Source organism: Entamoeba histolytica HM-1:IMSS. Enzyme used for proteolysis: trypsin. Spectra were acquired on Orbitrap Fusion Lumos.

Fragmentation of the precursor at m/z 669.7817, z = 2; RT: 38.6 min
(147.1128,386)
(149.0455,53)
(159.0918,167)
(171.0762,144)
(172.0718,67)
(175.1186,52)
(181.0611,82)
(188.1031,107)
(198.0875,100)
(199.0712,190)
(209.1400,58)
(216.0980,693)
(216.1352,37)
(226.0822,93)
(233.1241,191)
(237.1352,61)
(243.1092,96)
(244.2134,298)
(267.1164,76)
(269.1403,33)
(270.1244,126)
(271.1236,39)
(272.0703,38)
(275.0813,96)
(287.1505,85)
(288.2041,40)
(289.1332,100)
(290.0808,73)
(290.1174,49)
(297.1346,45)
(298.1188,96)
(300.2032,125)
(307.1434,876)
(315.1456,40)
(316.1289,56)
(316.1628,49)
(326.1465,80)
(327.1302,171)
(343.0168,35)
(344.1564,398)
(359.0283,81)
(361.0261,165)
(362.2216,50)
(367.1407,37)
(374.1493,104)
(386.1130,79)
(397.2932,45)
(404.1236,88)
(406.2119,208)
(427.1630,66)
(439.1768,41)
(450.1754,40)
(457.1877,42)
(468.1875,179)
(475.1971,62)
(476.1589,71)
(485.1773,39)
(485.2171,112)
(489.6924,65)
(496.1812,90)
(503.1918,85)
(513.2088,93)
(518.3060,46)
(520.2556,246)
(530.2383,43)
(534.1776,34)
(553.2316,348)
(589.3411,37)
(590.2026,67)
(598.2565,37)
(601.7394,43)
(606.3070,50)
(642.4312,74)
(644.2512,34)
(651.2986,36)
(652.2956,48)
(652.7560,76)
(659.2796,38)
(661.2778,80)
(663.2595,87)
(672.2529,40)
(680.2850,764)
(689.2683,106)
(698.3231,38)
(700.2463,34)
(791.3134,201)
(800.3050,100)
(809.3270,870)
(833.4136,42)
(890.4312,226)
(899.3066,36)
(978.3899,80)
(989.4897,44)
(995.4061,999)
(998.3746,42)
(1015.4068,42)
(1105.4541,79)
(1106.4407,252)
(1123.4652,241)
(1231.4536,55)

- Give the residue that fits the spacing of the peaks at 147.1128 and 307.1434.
  The two peaks differ by 160.0306; this matches cysteine (C) with carbamidomethylation, residue mass 160.0306.

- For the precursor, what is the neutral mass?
  It is 1337.549 Da, since (m/z − 1.00728) × 2 gives that value.

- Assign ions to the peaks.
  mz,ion
147.1128,y1
307.1434,y2
406.2119,y3
520.2556,y4
680.2850,y5
809.3270,y6
995.4061,y7
1123.4652,y8
216.0980,b2
344.1564,b3
530.2383,b4
659.2796,b5
289.1332,y2-H2O
290.1174,y2-NH3
663.2595,y5-NH3
791.3134,y6-H2O
978.3899,y7-NH3
489.6924,y7-NH3^2
1105.4541,y8-H2O
1106.4407,y8-NH3
553.2316,y8-H2O^2
198.0875,b2-H2O
199.0712,b2-NH3
326.1465,b3-H2O
327.1302,b3-NH3
513.2088,b4-NH3
188.1031,a2
316.1628,a3
243.1092,internal NQ
272.0703,internal EC(cam)-H2O
275.0813,internal C(cam)N
287.1505,internal QW-CO
290.0808,internal EC(cam)
298.1188,internal WE-H2O
315.1456,internal QW
316.1289,internal WE
374.1493,internal C(cam)NV
386.1130,internal EC(cam)N-H2O
404.1236,internal EC(cam)N
476.1589,internal WEC(cam)
503.1918,internal EC(cam)NV
534.1776,internal C(cam)NVC(cam)
590.2026,internal WEC(cam)N
159.0918,imm. W

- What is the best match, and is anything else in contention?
  TNQWEC(cam)NVC(cam)K (high)

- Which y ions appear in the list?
  y1, y2, y3, y4, y5, y6, y7 and y8.